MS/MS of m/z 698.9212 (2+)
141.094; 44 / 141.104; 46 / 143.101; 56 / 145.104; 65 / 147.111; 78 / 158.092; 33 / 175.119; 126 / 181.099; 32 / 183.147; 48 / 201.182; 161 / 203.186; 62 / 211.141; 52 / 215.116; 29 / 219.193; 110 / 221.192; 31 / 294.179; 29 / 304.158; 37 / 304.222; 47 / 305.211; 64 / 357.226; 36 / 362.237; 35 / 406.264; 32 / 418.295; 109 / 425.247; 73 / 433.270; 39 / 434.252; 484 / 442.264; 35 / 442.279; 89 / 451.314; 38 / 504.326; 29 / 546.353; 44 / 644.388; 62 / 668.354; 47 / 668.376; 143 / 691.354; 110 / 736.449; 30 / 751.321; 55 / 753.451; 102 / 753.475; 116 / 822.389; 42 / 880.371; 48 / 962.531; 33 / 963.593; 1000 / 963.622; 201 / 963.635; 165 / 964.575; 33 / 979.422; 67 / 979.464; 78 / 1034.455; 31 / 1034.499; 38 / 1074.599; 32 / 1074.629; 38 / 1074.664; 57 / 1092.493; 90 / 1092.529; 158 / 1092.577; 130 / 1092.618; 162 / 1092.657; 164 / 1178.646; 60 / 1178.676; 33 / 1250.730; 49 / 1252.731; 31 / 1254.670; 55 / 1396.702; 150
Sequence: (+304.21)-EPLPTLPLGR [0.90]
PTMs: an iTRAQ 8-plex tag on the N-terminus
Theoretical neutral mass: 1395.8393 Da
Precursor error: -8.2 ppm
Explained intensity: 37%
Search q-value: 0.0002
Measured neutral mass: 1395.828 Da
Identified fragments:
- 158.092: y1-NH3
- 175.119: y1
- 215.116: y2-NH3
- 305.211: intact tag
- 406.264: a1
- 425.247: y4-NH3
- 434.252: b1
- 442.279: y4
- 644.388: b3
- 736.449: y7-NH3
- 753.451: y7
- 963.593: y9

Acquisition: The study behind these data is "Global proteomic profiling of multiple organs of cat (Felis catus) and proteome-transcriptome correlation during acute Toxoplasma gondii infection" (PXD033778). Sample origin: Felis catus. Conditions of this sample: time: 7 days post-infection. Proteins were digested with trypsin. Mass spectrometer: TripleTOF 5600.